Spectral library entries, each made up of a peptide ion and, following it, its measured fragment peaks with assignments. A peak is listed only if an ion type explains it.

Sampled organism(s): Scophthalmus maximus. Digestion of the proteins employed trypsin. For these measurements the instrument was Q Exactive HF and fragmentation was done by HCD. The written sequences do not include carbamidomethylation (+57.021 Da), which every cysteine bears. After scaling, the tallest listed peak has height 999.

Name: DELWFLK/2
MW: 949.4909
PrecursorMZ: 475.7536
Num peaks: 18
120.081 69 imm(F)
129.101 163 y1-H2O
130.086 135 y1-NH3
147.113 314 y1
159.092 155 imm(W)
217.082 999 a2
245.077 726 b2
260.197 346 y2
272.173 51 LW-CO internal
300.170 209 LW internal
306.162 73 WF-CO internal
334.154 169 WF internal
358.161 86 b3
407.265 403 y3
447.241 219 LWF internal
593.344 594 y4
706.428 726 y5
817.459 37 y6-H2O
Certainty: 0.99

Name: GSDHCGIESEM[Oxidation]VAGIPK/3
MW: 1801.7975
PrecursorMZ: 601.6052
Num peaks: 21
110.071 80 imm(H)
129.102 182 y1-H2O
147.113 113 y1
217.082 104 ES internal
226.155 109 y2-H2O
244.166 999 y2
414.272 144 y4
485.308 285 y5
536.701 61 b10++
580.275 173 p-CH4SO+++
610.222 78 b11++
614.194 164 b6
667.408 107 y7-CH4SO
699.286 117 a7
727.282 348 b7
731.411 221 y7
856.320 310 b8
925.345 78 b9-H2O
943.358 68 b9
1072.399 97 b10
1219.426 71 b11
Certainty: 0.99

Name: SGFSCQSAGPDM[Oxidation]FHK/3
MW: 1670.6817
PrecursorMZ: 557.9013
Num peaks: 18
110.071 247 imm(H)
120.081 999 imm(F)
129.102 254 y1-H2O
130.087 114 y1-NH3
133.044 90 imm(C(cam))
145.061 131 b2
147.113 278 y1
248.072 108 SC internal
289.097 86 CQ internal
395.685 116 y6++
424.194 165 y7++
647.281 105 y11++
690.795 158 y12++
783.383 156 y7-CH4SO
790.362 171 y6
847.373 277 y7
918.433 108 y8
1005.461 138 y9
Certainty: 0.99

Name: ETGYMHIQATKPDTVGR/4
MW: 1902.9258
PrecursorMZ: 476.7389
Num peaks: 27
110.071 171 imm(H)
136.076 796 imm(Y)
193.097 318 GY-CO internal
203.102 90 a2
213.087 248 b2-H2O
221.092 73 GY internal
230.150 88 TK internal
251.150 92 HI internal
269.106 237 MH internal
322.671 637 y6++
382.193 106 MHI internal
386.718 84 y7++
432.257 208 y4
441.578 499 y12+++
472.764 92 y9++
485.258 567 y13+++
485.591 590 y13+++ isotope
528.280 168 y10-NH3++
536.791 275 y10++
539.611 225 y14+++
547.278 165 y5
558.620 838 y15+++
593.332 429 y11++
644.335 999 y6
661.860 328 y12++
727.385 100 y13++
727.885 132 y13++ isotope
Certainty: 0.99

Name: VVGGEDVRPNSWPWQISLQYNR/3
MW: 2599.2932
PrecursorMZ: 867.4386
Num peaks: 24
136.076 180 imm(Y)
159.092 215 imm(W)
171.149 657 a2
175.119 136 y1
199.144 257 b2
284.140 113 WP internal
412.196 148 PWQ internal
580.285 99 y4
652.842 203 y10++
693.367 127 y5
780.402 397 y6
812.427 72 b8
861.434 76 p-H2O+++
893.485 365 y7
1021.543 310 y8
1023.519 168 b10
1110.549 108 b11
1192.575 85 y20-H2O++
1201.589 999 y20++
1207.619 122 y9
1251.130 122 y21++
1268.643 121 a12
1296.631 413 b12
1304.679 320 y10
Certainty: 0.99